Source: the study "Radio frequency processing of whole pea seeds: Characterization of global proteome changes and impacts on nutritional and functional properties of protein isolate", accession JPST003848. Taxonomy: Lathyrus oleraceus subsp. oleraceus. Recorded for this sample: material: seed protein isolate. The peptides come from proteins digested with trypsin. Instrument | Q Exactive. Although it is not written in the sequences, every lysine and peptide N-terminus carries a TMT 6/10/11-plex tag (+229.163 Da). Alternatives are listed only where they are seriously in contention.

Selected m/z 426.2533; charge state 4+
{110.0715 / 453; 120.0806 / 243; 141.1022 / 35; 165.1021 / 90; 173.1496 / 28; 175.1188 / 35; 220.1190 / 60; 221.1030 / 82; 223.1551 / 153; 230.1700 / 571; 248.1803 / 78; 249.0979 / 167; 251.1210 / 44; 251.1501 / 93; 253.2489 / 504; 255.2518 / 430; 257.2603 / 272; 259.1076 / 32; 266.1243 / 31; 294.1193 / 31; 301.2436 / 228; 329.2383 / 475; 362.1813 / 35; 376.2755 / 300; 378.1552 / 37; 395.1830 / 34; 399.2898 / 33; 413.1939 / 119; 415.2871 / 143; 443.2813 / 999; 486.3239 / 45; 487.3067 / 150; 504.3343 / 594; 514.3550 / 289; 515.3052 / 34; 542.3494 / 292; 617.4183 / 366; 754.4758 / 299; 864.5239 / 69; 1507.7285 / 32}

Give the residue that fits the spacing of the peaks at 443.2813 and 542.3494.
Subtraction gives 99.0681, which matches the residue mass of valine (V) (99.0684).

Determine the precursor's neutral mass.
The value is 1700.984 Da, the product of (m/z − 1.00728) and 4.

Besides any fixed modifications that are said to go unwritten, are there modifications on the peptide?
Modifications to report: none.

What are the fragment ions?
110.0715 immonium H; 120.0806 immonium F; 223.1551 internal HI-CO; 230.1700 whole tag; 251.1501 internal HI; 266.1243 internal QH; 301.2436 a1; 329.2383 b1; 376.2755 y1; 413.1939 internal FQH; 415.2871 a2; 443.2813 b2; 486.3239 y2-H2O; 487.3067 y2-NH3; 504.3343 y2; 514.3550 a3; 515.3052 y6++; 542.3494 b3; 617.4183 y3; 754.4758 y4

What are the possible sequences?
- VNVMFQHIQK, 0.99